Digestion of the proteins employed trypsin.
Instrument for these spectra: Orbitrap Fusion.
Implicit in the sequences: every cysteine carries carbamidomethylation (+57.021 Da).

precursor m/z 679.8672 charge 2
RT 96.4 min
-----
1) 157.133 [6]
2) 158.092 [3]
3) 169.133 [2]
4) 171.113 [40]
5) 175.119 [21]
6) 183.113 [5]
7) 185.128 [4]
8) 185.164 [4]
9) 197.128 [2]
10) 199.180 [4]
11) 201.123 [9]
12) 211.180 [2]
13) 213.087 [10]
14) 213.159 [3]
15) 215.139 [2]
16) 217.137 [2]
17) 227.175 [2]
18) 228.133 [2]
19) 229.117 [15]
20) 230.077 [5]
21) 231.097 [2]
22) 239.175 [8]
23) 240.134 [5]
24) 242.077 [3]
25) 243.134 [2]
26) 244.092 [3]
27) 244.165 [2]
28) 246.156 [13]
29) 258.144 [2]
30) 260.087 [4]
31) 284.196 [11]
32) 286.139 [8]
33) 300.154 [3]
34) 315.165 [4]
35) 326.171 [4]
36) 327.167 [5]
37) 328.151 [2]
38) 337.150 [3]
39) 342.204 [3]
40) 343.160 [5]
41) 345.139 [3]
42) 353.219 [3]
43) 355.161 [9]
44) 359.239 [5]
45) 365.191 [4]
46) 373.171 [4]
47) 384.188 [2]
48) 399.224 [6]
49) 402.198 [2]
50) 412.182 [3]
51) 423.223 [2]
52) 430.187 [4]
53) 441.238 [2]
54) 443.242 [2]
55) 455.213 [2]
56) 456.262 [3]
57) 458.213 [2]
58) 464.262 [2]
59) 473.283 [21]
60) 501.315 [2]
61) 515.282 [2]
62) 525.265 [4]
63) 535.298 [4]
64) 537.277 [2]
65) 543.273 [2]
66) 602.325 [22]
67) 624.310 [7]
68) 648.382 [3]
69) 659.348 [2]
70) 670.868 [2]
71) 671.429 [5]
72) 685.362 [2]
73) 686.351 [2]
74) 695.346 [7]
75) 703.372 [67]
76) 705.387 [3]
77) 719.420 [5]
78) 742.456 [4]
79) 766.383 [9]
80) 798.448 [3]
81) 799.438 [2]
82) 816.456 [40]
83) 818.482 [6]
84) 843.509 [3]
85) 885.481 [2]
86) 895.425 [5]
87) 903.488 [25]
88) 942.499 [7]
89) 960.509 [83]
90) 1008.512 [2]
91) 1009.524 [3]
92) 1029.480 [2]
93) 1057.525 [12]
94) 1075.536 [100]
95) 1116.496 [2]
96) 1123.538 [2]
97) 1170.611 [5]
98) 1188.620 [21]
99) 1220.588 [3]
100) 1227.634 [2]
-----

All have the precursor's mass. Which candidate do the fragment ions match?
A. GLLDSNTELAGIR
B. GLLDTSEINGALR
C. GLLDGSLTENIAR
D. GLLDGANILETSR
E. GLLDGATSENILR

C, which is GLLDGSLTENIAR. A count of matched b and y ions gives 7 for A, 8 for B, 15 for C, 8 for D and 8 for E.

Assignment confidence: 99%
Peak labels: y10 1075.536 | y9 960.509 | y6 703.372 | y7 816.456 | b2 171.113 | y8 903.488 | y5 602.325 | y4 473.283 | y1 175.119 | y11 1188.620 | internal LD 229.117 | y2 246.156 | y10-H2O 1057.525 | b3 284.196 | internal TE-H2O 213.087 | internal SL 201.123 | internal LDG 286.139 | y9-H2O 942.499 | internal IA-CO 157.133 | b4 399.224 | y3 359.239 | y11-H2O 1170.611 | internal SL-H2O 183.113 | internal GSL-H2O 240.134 | internal IA 185.128 | internal DGS 260.087 | b6-H2O 525.265 | internal LL-CO 199.180 | internal LDGS 373.171 | internal DGS-H2O 242.077 | y1-NH3 158.092 | internal TEN 345.139 | internal LLD 342.204 | internal EN 244.092 | y7-H2O 798.448 | b6 543.273 | y6-NH3 686.351 | y8-H2O 885.481 | y6-H2O 685.362 | internal LT-H2O 197.128 | y8-H2O++ 443.242 | internal LT 215.139 | internal GSL 258.144 | a6 515.282 | internal LL 227.175 | internal TE 231.097
Probably mixed in: LNHVAIAVPDLEAASAQYR/3 at m/z 680.03, with b2 228.133 | b3 365.191 | b4 464.262 | b5 535.298 | y4 537.277 | y5 624.310 | b6 648.382 | y6 695.346 | b7 719.420 | y7 766.383 | b8 818.482 | y8 895.425 | y9 1008.512 | y10 1123.538 | y11 1220.588